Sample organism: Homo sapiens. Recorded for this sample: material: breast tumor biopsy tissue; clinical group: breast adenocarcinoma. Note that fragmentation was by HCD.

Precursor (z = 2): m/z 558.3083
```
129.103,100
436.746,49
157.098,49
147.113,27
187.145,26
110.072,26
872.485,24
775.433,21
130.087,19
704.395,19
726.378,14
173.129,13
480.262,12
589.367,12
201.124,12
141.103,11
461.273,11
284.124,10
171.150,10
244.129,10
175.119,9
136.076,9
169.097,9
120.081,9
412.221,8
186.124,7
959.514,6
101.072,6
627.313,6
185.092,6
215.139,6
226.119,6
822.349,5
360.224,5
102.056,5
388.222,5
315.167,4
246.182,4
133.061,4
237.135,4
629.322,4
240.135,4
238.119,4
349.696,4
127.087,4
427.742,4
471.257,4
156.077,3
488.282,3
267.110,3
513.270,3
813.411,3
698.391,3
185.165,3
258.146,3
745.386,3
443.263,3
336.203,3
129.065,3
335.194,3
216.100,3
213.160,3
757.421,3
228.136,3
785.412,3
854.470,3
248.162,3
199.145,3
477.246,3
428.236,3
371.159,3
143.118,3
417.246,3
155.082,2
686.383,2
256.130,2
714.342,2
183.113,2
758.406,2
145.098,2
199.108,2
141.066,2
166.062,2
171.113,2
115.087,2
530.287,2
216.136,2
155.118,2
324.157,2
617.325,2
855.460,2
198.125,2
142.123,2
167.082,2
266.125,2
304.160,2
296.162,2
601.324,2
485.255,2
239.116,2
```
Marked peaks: 147.113 y1 +K, 246.182 y2 +V, 360.224 y3 +N, 461.273 y4 +T, 589.367 y5 +K, 704.395 y6 +D, 775.433 y7 +A, 388.222 y7++, 872.485 y8 +P, 436.746 y8++, 959.514 y9 +S, 480.262 y9++, 157.098 b1 +(+43.01)-L, 244.129 b2 +S, 412.221 b4 +PA, 485.255 b9++, 130.087 y1-NH3, 443.263 y4-H2O, 686.383 y6-H2O, 757.421 y7-H2O, 758.406 y7-NH3, 854.470 y8-H2O, 855.460 y8-NH3, 427.742 y8-H2O++, 428.236 y8-NH3++, 471.257 y9-H2O++, 226.119 b2-H2O, 129.103 a1, 216.136 a2, 141.103 int. PA-CO, 167.082 int. SP-H2O, 169.097 int. PA, 185.092 int. SP, 216.100 int. TN, 238.119 int. SPA-H2O, 256.130 int. SPA, 284.124 int. PAD, 315.167 int. ADK, 371.159 int. SPAD, 513.270 int. PADKT, 627.313 int. PADKTN
Hits: {"(+43.01)-LSPADKTNVK": "99%"}
Theoretical neutral mass: 1114.5982 Da
Mass error: +3.4 ppm
Share of listed intensity explained: 63%
Cleavages seen: 9 of 9
Species: Homo sapiens
Neutral mass: 1114.602 Da
Residues the ladder does not order: none